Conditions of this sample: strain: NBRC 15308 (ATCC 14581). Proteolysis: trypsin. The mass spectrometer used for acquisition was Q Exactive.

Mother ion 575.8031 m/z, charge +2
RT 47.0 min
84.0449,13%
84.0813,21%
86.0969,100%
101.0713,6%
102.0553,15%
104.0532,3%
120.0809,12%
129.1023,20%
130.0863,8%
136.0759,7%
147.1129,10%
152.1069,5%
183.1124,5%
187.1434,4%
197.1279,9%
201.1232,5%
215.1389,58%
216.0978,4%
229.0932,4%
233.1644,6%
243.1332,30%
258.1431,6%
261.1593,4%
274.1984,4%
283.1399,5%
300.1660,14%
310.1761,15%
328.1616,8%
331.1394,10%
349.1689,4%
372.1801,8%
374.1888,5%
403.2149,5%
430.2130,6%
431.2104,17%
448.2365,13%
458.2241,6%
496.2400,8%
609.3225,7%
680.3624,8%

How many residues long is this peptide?
10 amino acid residues.

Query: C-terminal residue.
Lysine, i.e. K.

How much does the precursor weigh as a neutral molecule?
(m/z − 1.00728) × 2 = 1149.592 Da.

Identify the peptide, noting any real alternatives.
- LEEVALGEYK, probability 0.99

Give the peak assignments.
86.0969	immonium L/I
215.1389	a2
243.1332	b2
84.0813	immonium K-NH3
129.1023	y1-H2O
310.1761	y2
102.0553	immonium E
84.0449	immonium E-H2O
147.1129	y1
496.2400	y4
680.3624	y6
130.0863	y1-NH3
372.1801	b3
609.3225	y5
136.0759	immonium Y

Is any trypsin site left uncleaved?
Missed sites: 0.

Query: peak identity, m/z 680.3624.
The ion observed at m/z 680.3624 is y6. It represents the last 6 residues (ALGEYK), charge 1+.